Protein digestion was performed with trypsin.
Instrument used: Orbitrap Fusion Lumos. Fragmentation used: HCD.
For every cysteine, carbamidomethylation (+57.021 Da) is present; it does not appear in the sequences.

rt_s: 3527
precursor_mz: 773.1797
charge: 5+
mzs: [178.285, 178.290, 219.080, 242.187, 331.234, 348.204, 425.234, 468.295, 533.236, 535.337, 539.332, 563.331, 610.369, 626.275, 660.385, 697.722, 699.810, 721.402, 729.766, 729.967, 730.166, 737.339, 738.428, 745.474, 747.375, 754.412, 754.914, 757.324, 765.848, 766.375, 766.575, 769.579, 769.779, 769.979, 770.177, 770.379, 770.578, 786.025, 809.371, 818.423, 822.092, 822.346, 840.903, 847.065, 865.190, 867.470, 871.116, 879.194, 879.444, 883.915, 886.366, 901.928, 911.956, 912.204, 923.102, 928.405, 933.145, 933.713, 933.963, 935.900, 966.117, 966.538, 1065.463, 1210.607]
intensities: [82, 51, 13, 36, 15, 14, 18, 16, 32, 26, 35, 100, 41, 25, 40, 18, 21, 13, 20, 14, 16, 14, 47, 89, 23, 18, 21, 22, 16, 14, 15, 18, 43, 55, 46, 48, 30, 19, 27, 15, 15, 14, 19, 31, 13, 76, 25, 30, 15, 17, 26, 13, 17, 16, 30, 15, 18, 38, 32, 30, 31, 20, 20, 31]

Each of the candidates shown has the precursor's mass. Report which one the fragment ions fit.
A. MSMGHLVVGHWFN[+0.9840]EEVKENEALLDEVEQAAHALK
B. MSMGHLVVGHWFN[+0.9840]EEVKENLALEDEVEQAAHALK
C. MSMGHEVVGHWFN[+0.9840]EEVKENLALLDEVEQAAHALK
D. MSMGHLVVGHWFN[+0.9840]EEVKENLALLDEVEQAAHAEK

Best fit: C
Series b and y, matched ions: 14 for A, 11 for B, 26 for C and 2 for D.

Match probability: 98%
Interpreted peaks:
* 219.080 = b(2)
* 242.187 = y(2)-H2O
* 331.234 = y(3)
* 425.234 = y(8)-H2O++
* 468.295 = y(4)
* 533.236 = b(10)++
* 539.332 = y(5)
* 610.369 = y(6)
* 626.275 = b(11)++
* 697.722 = y(19)+++
* 699.810 = b(12)++
* 721.402 = y(7)-NH3
* 738.428 = y(7)
* 754.412 = y(14)++
* 754.914 = y(14)++ M+1
* 757.324 = b(13)++
* 769.579 = p-H2O^5
* 769.779 = p-NH3^5
* 769.979 = p-NH3^5 M+1
* 770.177 = p-NH3^5 M+2
* 770.379 = p-NH3^5 M+3
* 809.371 = b(21)+++
* 822.092 = y(22)+++
* 847.065 = b(22)+++
* 867.470 = y(8)
* 871.116 = y(23)+++
* 886.366 = b(15)++
* 923.102 = b(24)+++
* 928.405 = b(9)
* 933.145 = y(24)+++
* 935.900 = b(16)++
* 966.117 = b(25)+++
* 966.538 = y(9)
* 1065.463 = b(10)
* 1210.607 = y(11)